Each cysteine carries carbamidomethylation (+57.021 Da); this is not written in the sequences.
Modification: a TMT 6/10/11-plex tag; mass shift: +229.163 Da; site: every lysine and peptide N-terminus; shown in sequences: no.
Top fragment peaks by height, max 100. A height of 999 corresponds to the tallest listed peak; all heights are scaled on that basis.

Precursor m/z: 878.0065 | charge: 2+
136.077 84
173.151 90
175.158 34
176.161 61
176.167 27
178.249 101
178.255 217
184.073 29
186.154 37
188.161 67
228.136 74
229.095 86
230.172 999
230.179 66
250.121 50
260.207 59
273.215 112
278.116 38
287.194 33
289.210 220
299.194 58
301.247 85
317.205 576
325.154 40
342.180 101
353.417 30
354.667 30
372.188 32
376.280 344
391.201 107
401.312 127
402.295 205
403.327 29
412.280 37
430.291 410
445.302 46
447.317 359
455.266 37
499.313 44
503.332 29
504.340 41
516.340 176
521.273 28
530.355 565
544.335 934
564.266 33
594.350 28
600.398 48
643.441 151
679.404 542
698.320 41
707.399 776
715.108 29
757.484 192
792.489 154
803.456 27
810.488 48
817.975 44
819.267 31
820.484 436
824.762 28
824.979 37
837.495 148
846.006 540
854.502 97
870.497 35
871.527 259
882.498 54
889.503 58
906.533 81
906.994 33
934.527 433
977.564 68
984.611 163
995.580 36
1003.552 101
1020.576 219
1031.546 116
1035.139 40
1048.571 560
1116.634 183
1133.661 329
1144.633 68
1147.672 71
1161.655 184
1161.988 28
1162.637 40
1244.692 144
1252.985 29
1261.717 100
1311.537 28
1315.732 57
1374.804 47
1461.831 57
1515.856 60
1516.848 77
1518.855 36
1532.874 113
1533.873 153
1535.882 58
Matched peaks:
136.077	immonium Y
228.136	internal LN
229.095	internal NN
230.172	cleaved tag
250.121	internal NY-CO
278.116	internal NY
289.210	a1+
317.205	b1+
342.180	internal LNN
376.280	y1+
391.201	internal LNY
402.295	a2+
412.280	b2-H2O+
430.291	b2+
447.317	y2+
455.266	internal LNNI
516.340	a3+
530.355	y3-CH4SO+
544.335	b3+
594.350	y3+
643.441	y4-CH4SO+
679.404	a4+
707.399	b4+
757.484	y5-CH4SO+
792.489	a5+
803.456	b5-NH3+
820.484	b5+
846.006	p-CH4SO++
871.527	y6-CH4SO+
906.533	a6+
934.527	b6+
984.611	y7-CH4SO+
1020.576	a7+
1031.546	b7-NH3+
1048.571	b7+
1133.661	a8+
1144.633	b8-NH3+
1147.672	y8-CH4SO+
1161.655	b8+
1244.692	b9-CH4SO+
1261.717	y9-CH4SO+
1315.732	b10-CH4SO+
1374.804	y10-CH4SO+
Interpretation: SLNYLNNIM[Oxidation]AK [secure]
Monoisotopic mass: 1753.9802 Da; Precursor mass error: +10.4 ppm; Cleavages seen: 10 of 10; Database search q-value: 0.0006; Measured neutral mass: 1753.998 Da; Stretches of unproven order: none

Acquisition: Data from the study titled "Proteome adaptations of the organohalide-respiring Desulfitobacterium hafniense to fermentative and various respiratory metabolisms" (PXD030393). Organism(s): Desulfitobacterium hafniense DCB-2. Sample conditions: strain: DCB-2; material: cells; extract: OFF-Gel peptide fraction; fraction: 12. Protease for the digest: trypsin. Instrument: Orbitrap Fusion Lumos, HCD.